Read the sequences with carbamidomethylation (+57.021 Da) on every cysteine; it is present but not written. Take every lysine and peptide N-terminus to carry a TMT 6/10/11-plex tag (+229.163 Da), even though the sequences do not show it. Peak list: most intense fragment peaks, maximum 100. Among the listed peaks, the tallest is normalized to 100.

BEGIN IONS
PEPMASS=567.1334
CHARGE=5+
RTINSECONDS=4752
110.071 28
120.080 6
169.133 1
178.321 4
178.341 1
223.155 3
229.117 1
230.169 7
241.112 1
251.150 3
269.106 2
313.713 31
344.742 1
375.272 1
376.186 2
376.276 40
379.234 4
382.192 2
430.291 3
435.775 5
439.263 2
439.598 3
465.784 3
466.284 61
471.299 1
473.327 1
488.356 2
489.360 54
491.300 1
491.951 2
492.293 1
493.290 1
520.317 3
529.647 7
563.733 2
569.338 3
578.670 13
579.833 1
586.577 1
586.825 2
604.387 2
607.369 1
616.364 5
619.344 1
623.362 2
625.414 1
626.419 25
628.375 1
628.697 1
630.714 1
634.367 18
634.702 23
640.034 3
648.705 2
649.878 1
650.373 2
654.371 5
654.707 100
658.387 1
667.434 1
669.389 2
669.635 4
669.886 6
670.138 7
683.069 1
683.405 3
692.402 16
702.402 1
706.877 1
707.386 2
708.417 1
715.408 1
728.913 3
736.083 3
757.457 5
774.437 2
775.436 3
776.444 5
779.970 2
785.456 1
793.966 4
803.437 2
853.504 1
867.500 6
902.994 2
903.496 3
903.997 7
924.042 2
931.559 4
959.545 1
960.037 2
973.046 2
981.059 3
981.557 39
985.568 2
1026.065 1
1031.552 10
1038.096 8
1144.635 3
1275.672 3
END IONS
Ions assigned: {"y(1) +K": 376.276, "y(2) +L": 489.360, "y(3) +H": 626.419, "y(3)²⁺": 313.713, "y(4) +M": 757.457, "y(4)²⁺": 379.234, "y(5)²⁺ +L": 435.775, "y(6) +D": 985.568, "y(6)²⁺": 493.290, "y(8)²⁺ +FL": 623.362, "y(10)²⁺ +GI": 708.417, "y(14)³⁺": 634.367, "b(2)²⁺ +TK": 344.742, "b(5) +AGD": 931.559, "b(5)²⁺": 466.284, "b(8)²⁺ +LRD": 658.387, "b(8)³⁺": 439.263, "b(10)³⁺ +TG": 491.951, "b(11)²⁺ +I": 793.966, "b(11)³⁺": 529.647, "b(12)²⁺ +F": 867.500, "b(12)³⁺": 578.670, "b(13)²⁺ +L": 924.042, "b(13)³⁺": 616.364, "b(14)²⁺ +D": 981.557, "b(14)³⁺": 654.707, "b(15)²⁺ +L": 1038.096, "b(15)³⁺": 692.402, "b(16)³⁺ +M": 736.083, "b(8)-NH3²⁺": 649.878, "b(10)-NH3²⁺": 728.913, "b(11)-NH3²⁺": 785.456, "b(14)-NH3²⁺": 973.046, "p-NH3⁵⁺": 563.733, "int HL-CO": 223.155, "int DL": 229.117, "int MH-CO": 241.112, "int HL": 251.150, "int MH": 269.106, "int FLD": 376.186, "int LMH": 382.192, "Imm-H": 110.071, "Imm-F": 120.080, "cleaved tag": 230.169, "b(8)³⁺+i": 439.598, "y(14)³⁺+i": 634.702}
Best candidate: TKAGDLRDTGIFLDLMHLK [99%]
Mods: only the fixed ones; Chemical formula: C119[13C]12H218N29[15N]3O34S; Calculated monoisotopic mass: 2830.6348 Da; Mass error: -1.5 ppm; Intensity explained: 81%; Bonds covered: 13 of 18; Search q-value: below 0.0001; Organism: Homo sapiens; Neutral mass: 2830.631 Da

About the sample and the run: Species sampled: Homo sapiens. Experimental condition: material: cultured cells. Proteins were digested with trypsin. Instrument: Orbitrap Fusion Lumos; fragmentation: HCD.